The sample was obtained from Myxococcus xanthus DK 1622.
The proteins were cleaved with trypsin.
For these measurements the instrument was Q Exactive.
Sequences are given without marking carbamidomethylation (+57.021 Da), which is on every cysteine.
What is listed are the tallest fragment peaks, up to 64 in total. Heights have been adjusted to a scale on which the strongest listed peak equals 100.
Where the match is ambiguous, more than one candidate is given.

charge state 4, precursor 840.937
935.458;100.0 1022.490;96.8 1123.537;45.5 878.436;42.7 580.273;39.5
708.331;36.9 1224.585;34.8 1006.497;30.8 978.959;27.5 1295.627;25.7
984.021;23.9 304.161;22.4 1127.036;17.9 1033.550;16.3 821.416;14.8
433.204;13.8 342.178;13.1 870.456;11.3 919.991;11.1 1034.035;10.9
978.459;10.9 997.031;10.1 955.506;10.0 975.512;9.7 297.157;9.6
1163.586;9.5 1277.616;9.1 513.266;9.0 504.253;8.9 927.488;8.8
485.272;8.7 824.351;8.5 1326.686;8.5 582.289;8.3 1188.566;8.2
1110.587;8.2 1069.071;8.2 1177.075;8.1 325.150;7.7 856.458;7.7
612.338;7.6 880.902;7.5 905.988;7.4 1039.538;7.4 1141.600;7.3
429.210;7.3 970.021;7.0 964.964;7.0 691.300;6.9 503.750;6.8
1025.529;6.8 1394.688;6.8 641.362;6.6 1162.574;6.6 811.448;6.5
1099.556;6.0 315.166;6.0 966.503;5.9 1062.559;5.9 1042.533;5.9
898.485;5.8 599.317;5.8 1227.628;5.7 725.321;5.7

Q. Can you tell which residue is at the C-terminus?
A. Arginine (R).

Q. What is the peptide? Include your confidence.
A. NLNSGLNLVHTYKPTSGGIVATTSGGLQFEER [0.99]

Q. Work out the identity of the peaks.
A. y2 at 304.16, y3 at 433.20, y4 at 580.27, y5 at 708.33, y6 at 821.42, y7 at 878.44, y8 at 935.46, y9 at 1022.49, y10 at 1123.54, y11 at 1224.59, y12 at 1295.63, y13 at 1394.69, y21^2 at 1099.56, b3 at 342.18, b4 at 429.21, b6 at 599.32, b10 at 1062.56, b12 at 1326.69, b16^2 at 870.46, b19^2 at 984.02, b20^2 at 1033.55, b21^2 at 1069.07, y5-17 at 691.30, y12-18 at 1277.62, b3-17 at 325.15, b6-17 at 582.29, b19-17^2 at 975.51, b22-18^2 at 1110.59, LNS-18 internal at 297.16, LNS internal at 315.17, PTSGGI internal at 513.27